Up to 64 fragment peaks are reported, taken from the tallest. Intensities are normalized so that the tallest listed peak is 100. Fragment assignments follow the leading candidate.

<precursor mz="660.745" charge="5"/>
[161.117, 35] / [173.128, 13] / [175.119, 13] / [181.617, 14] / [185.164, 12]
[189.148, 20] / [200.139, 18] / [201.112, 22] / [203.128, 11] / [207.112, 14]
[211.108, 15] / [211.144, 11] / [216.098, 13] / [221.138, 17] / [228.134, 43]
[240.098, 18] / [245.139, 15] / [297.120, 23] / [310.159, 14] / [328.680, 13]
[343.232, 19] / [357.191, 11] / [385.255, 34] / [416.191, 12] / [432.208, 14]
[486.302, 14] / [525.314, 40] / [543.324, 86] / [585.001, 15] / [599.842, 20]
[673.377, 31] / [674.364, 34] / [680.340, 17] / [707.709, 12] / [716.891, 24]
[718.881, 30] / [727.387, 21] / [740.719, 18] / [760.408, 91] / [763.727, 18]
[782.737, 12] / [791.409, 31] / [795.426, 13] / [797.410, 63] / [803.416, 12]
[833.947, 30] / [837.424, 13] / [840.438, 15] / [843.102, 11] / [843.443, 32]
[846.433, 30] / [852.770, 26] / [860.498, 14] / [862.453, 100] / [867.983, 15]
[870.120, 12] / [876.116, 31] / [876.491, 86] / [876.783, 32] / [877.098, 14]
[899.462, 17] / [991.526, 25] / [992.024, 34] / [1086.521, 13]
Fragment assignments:
y1+	175.119
LGG internal	228.134
y6-H2O++	328.680
y3+	385.255
SRGD internal	416.191
y4+	486.302
y5-H2O+	525.314
y5+	543.324
y6+	674.364
b14++	718.881
y7-H2O+	727.387
b21+++	740.719
b23+++	803.416
b25+++	876.116
b17++	899.462
b19++	991.526
b19++ M+1	992.024
Matches: {"RPQILGGLSRGDADFVDAIHTSTFAMGTPIR": 0.90}
PTMs: none; Calculated mass: 3298.6881 Da; Explained intensity: 30%; Measured neutral mass: 3298.689 Da; Order not fixed by the main ion series: R1-D14, F15-D17, A18-I19, H20-T21, S22-T23, F24-A25, P29-I30

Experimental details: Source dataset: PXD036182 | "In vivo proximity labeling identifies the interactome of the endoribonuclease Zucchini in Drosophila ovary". The sample comes from Drosophila melanogaster. Recorded for this sample: material: ovary; extract: streptavidin-enriched biotinylated peptides. Peptides were produced with trypsin as the protease. Precursors were fragmented using HCD; instrument: Orbitrap Eclipse.